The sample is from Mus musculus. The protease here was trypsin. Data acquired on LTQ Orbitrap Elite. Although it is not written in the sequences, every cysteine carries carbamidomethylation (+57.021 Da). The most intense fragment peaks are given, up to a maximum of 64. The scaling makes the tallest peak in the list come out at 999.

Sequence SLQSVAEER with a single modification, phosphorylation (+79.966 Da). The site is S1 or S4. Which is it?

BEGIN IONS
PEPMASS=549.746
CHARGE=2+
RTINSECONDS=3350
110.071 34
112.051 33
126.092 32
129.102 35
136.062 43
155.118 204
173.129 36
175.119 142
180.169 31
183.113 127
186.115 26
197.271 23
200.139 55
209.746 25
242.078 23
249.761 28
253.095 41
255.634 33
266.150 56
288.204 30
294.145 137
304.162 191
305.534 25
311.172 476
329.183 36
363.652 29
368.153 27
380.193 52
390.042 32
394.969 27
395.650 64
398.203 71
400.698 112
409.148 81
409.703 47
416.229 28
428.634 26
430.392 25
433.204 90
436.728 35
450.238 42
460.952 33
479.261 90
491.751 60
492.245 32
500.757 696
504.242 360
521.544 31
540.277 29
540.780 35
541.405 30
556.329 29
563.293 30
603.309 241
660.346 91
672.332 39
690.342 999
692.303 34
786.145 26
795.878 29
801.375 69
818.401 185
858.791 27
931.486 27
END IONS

Evidence: b3 at 409.148, y6 at 690.342 and y7 at 818.401. Fits S1. Does not fit S4. The modification is assigned to S1: S[Phospho]LQSVAEER.

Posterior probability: 99%
Peak labels:
175.12: y1
304.16: y2
433.20: y3
504.24: y4
603.31: y5
690.34: y6
818.40: y7
409.70: y7(2+)
931.49: y8
409.15: b3
672.33: y6-H2O
801.38: y7-NH3
400.70: y7-H2O(2+)
183.11: b2-H3PO4
311.17: b3-H3PO4
398.20: b4-H3PO4
253.10: a2
500.76: precursor-H3PO4(2+)
329.18: int(LQS)